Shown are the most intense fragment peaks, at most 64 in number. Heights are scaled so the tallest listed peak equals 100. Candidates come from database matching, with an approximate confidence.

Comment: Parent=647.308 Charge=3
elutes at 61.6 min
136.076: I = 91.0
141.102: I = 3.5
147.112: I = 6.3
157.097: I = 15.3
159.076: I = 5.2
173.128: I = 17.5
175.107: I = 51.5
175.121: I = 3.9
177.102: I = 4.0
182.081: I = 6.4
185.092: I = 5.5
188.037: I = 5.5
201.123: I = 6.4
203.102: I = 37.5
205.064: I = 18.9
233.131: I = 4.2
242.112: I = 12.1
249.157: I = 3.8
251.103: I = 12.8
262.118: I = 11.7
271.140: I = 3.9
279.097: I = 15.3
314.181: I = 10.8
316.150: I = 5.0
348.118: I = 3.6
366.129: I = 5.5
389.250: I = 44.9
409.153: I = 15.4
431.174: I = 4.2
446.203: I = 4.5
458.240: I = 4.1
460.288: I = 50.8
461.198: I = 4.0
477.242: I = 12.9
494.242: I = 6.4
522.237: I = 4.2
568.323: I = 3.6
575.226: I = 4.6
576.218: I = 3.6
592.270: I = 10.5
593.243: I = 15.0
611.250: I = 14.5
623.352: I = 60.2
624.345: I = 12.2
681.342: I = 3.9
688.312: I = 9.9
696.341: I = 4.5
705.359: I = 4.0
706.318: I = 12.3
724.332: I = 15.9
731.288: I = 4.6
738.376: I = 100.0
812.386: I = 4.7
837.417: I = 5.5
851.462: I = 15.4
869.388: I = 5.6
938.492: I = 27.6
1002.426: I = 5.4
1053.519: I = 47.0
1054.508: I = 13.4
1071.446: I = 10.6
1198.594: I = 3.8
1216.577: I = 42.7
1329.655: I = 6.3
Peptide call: TTGFGM(+15.99)IYDSLDYAK(+114.04)K
Match probability: 99%
Competing matches: none
Elemental formula: C86H130N20O29S
Share of listed intensity explained: 85%
From protein: Small ribosomal subunit protein eS24 (Rps24, P62849)
Protein positions: 69-84
Precursor neutral mass: 1938.902 Da
Residues whose order the peaks leave open: G3-M6
Matched peaks: 738.376 (y5+), 136.076 (Y immonium), 623.352 (y4+), 175.107 (a2+), 460.288 (y3+), 1053.519 (y8+), 389.250 (y2+), 1216.577 (y9+), 203.102 (b2+), 938.492 (y7+), 205.064 (int GM(+15.99)), 173.128 (int SL-CO), 724.332 (b7+), 409.153 (int GFGM(+15.99)), 851.462 (y6+), 279.097 (int YD), 593.243 (b6-H2O+), 611.250 (b6+), 477.242 (int YAK(+114.04)), 251.103 (int YD-CO), 706.318 (b7-H2O+), 242.112 (b3-H2O+), 262.118 (int GFG), 314.181 (int AK(+114.04)), 1071.446 (b10-H2O+), 592.270 (int DYAK(+114.04)), 201.123 (int SL), 147.112 (y1+), 1329.655 (y10+), 869.388 (b8-H2O+), 185.092 (b2-H2O+), 366.129 (int YDS), 1002.426 (b9+), 159.076 (int TG), 316.150 (int DSL), 446.203 (b5-H2O+), 696.341 (a7+), 431.174 (int DSLD), 348.118 (int YDS-H2O)

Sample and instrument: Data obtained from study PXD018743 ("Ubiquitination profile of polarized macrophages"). Organism(s): Mus musculus. Experimental condition: material: macrophages; treatment: interleukin-4; extract: K-ε-GG ubiquitin remnant peptide enrichment. Proteolysis was carried out with trypsin. Fragmentation was carried out by HCD, with Q Exactive as the instrument.